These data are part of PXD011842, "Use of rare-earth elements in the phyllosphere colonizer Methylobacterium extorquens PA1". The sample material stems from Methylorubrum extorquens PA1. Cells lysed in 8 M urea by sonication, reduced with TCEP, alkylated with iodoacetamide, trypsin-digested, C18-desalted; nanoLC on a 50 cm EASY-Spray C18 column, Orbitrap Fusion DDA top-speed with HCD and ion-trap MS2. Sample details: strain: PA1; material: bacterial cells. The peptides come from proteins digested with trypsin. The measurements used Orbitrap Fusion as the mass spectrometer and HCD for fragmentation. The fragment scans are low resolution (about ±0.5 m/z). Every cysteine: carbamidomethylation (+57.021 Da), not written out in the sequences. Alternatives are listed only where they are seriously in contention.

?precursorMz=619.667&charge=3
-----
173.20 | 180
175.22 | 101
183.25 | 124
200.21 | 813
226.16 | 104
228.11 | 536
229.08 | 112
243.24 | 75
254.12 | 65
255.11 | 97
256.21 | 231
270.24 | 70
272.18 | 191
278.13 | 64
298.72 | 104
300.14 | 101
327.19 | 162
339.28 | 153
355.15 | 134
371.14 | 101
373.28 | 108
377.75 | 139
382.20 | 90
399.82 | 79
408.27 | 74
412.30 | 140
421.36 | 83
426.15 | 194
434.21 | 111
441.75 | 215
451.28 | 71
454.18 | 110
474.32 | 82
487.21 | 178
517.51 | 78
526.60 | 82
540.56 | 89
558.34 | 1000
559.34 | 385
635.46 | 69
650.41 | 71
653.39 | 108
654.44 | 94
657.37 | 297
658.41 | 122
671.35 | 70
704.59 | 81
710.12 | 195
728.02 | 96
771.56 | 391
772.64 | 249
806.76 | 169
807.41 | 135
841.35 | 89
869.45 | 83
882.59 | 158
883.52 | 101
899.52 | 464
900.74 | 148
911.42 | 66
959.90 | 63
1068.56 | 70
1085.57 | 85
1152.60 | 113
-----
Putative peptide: NLATATVTSVQNVANTPR
Probability correct: 99%
PTMs: none
Chemical formula: C77H133N25O28
Explained intensity: 52%
Backbone bonds with an ion: 11 of 17
Order not shown by the fragments: N1-L2, A3-V7, S9-V10
Peak identities:
-----
173.20 | 180 "?"
175.22 | 101 "y1"
183.25 | 124 "?"
200.21 | 813 "a2"
226.16 | 104 "?"
228.11 | 536 "b2"
229.08 | 112 "?"
243.24 | 75 "?"
254.12 | 65 "y2-H2O"
255.11 | 97 "?"
256.21 | 231 "?"
270.24 | 70 "?"
272.18 | 191 "y2"
278.13 | 64 "?"
298.72 | 104 "?"
300.14 | 101 "?"
327.19 | 162 "?"
339.28 | 153 "?"
355.15 | 134 "?"
371.14 | 101 "?"
373.28 | 108 "y3"
377.75 | 139 "?"
382.20 | 90 "b4-H2O"
399.82 | 79 "?"
408.27 | 74 "?"
412.30 | 140 "?"
421.36 | 83 "b9-H2O++"
426.15 | 194 "?"
434.21 | 111 "?"
441.75 | 215 "?"
451.28 | 71 "?"
454.18 | 110 "?"
474.32 | 82 "?"
487.21 | 178 "y4"
517.51 | 78 "?"
526.60 | 82 "?"
540.56 | 89 "?"
558.34 | 1000 "y5"
559.34 | 385 "y5 isotope"
635.46 | 69 "?"
650.41 | 71 "b13++"
653.39 | 108 "b7-H2O"
654.44 | 94 "?"
657.37 | 297 "y6"
658.41 | 122 "y6 isotope"
671.35 | 70 "b7"
704.59 | 81 "?"
710.12 | 195 "?"
728.02 | 96 "?"
771.56 | 391 "y7"
772.64 | 249 "y7 isotope"
806.76 | 169 "?"
807.41 | 135 "?"
841.35 | 89 "?"
869.45 | 83 "?"
882.59 | 158 "?"
883.52 | 101 "?"
899.52 | 464 "y8"
900.74 | 148 "?"
911.42 | 66 "?"
959.90 | 63 "?"
1068.56 | 70 "?"
1085.57 | 85 "y10"
1152.60 | 113 "?"
-----